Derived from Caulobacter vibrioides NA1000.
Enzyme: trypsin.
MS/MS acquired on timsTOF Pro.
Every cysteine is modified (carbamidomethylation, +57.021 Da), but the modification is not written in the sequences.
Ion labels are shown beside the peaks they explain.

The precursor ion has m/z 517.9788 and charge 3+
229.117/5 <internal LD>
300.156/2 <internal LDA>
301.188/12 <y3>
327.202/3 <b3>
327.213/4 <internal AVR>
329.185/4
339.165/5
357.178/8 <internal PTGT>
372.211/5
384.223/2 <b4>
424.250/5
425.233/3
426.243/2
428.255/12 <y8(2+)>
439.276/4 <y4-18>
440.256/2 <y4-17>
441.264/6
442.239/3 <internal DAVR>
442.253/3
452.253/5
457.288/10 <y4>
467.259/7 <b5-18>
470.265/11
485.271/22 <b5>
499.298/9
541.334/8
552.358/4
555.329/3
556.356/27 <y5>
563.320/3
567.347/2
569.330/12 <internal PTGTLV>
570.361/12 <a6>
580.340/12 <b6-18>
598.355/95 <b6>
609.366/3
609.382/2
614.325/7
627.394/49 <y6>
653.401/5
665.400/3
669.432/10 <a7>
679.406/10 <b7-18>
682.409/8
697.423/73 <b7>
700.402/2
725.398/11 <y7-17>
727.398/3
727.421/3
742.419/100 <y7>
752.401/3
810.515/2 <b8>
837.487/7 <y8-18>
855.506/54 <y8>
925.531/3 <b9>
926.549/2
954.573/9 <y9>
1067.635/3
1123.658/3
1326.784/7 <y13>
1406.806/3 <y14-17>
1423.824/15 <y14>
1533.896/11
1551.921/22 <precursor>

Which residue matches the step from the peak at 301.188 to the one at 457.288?
Delta = 156.100; match: arginine (R) (residue mass 156.101).

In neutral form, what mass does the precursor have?
1550.915 Da, obtained as 3 × (m/z − 1.00728).

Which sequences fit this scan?
* KPTGTLVLDAVRPGK: confident, 99%

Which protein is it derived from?
ferredoxin--NADP(+) reductase (CCNA_03314, A0A0H3CCT2), residues 146 to 160.

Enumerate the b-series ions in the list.
b3, b4, b5, b6, b7, b8 and b9.